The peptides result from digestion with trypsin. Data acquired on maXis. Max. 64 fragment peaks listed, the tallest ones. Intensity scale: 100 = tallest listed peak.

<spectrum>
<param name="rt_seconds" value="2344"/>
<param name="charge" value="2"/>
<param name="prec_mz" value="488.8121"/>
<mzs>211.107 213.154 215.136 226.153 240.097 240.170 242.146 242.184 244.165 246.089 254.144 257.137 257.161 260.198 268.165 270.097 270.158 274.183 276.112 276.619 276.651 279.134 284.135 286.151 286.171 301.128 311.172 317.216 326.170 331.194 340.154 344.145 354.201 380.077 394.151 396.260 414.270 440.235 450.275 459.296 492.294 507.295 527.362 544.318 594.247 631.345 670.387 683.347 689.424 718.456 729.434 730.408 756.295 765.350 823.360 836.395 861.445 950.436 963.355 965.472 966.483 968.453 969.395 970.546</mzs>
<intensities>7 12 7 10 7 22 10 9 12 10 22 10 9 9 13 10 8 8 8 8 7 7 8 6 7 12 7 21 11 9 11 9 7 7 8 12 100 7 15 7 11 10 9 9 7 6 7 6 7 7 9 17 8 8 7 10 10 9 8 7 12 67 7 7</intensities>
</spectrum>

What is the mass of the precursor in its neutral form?
975.610 Da, calculated as (m/z − 1.00728) × 2.

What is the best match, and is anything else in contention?
[-17.0265]-QLKPLPGLK - confident

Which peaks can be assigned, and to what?
y2	260.198
internal LPG	268.165
y3	317.216
y4-H2O	396.260
y4	414.270
b4	450.275
y5	527.362

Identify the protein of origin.
Signal recognition particle subunit SRP72 (At1g67680, Q9FXD4), residues 529 to 537 (shared; other genes: 8).

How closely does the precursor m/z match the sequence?
The expected m/z is 488.8131, making the error -2.1 ppm.